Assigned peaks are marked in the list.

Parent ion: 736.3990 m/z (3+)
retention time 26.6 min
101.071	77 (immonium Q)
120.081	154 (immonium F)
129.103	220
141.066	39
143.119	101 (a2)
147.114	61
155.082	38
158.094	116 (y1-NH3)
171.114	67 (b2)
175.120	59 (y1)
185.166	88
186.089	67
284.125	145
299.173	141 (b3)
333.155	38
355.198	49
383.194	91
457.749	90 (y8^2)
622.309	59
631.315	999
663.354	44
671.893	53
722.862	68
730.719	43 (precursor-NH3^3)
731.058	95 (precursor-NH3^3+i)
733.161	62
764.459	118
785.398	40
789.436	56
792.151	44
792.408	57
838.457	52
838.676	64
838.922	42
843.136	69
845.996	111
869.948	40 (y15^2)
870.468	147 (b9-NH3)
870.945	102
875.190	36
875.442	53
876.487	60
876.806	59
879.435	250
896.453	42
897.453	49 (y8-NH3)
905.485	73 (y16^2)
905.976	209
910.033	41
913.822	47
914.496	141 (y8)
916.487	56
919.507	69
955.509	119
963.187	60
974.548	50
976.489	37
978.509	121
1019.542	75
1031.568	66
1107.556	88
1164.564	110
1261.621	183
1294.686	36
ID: GIQVAGLTFKYDPGKPTMQR
Chance of being right: 0.90
Other contenders: none found
Modified residues: none | Bond coverage: 6 of 19 | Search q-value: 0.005 | Precursor neutral mass: 2206.175 Da
Probably mixed in: LVPGEVSENFNIR (2+, m/z 737.39): y6 792.408, y7 879.435, y8 978.509, y9 1107.556, y11 1261.621

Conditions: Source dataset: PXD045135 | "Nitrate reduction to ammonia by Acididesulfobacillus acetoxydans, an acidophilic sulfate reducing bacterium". organism=Acididesulfobacillus acetoxydans. The sample: strain: DSM 29876; material: cells; medium: anoxic basal medium with glycerol and yeast extract; time: mid-exponential phase; treatment: sulfate as electron acceptor (20 mM sulfate). Enzyme used for proteolysis: trypsin. Instrument: Orbitrap Exploris 480 (fragmentation by HCD).